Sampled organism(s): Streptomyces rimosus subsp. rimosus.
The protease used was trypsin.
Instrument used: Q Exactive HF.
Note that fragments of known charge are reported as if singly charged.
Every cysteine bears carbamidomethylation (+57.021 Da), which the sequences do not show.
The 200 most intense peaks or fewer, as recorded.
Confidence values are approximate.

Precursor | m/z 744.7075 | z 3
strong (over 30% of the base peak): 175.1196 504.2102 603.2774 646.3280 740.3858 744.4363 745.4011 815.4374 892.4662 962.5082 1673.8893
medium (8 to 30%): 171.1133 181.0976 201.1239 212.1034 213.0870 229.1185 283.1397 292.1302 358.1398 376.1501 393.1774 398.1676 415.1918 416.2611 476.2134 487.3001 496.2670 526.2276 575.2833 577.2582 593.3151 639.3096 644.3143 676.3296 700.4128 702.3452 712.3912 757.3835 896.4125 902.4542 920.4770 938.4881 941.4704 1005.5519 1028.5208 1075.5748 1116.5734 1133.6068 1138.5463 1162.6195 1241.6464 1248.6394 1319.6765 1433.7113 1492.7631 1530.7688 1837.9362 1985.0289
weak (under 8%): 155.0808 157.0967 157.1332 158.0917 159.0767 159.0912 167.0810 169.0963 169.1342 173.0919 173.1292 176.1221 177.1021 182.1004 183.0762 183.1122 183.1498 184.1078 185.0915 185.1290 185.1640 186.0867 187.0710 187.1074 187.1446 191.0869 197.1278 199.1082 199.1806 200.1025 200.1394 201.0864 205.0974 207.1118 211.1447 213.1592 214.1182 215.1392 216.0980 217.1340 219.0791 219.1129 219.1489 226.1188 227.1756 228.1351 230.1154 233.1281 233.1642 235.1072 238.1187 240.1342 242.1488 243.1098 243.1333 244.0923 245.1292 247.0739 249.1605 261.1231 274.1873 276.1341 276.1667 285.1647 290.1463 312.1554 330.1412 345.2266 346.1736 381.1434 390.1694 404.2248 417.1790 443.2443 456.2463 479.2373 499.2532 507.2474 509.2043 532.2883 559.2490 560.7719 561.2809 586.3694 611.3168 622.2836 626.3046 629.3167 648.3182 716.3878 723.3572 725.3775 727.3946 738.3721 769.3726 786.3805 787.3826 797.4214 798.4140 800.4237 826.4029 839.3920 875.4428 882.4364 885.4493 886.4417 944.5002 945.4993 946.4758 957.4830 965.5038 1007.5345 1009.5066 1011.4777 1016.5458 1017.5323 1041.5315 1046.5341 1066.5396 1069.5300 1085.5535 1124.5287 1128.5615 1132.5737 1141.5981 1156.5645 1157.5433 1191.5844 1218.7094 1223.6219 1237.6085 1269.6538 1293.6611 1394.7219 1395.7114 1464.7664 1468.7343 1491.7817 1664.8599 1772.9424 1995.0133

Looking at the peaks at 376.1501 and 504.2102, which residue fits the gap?
Taking the difference yields 128.0601, in agreement with glutamine (Q), residue mass 128.0586.

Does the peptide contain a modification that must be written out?
Yes, modified as follows: cyclisation to pyroglutamate on the N-terminus.

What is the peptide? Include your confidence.
(pyro)-QTYQVVPNADQLFVNQQTR
Match confidence: 99%

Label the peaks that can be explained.
158.0917 is y1-NH3+ | 175.1196 is y1+ | 176.1221 is y1+ 13C | 185.0915 is a2+ | 213.0870 is b2+ | 276.1667 is y2+ | 283.1397 is int(PNA) | 358.1398 is b3-H2O+ | 376.1501 is b3+ | 393.1774 is int(TYQ) | 398.1676 is int(PNAD) | 404.2248 is y3+ | 476.2134 is a4+ | 504.2102 is b4+ | 526.2276 is int(PNADQ) | 532.2883 is y4+ | 575.2833 is a5+ | 603.2774 is b5+ | 639.3096 is int(PNADQL) | 646.3280 is y5+ | 702.3452 is b6+ | 727.3946 is y6-H2O+ | 757.3835 is y13-NH3++ | 875.4428 is y7-NH3+ | 892.4662 is y7+ | 896.4125 is b8-NH3+ | 920.4770 is y16-NH3++ | 1005.5519 is y8+ | 1116.5734 is y9-NH3+ | 1133.6068 is y9+ | 1248.6394 is y10+ | 1319.6765 is y11+ | 1433.7113 is y12+ | 1530.7688 is y13+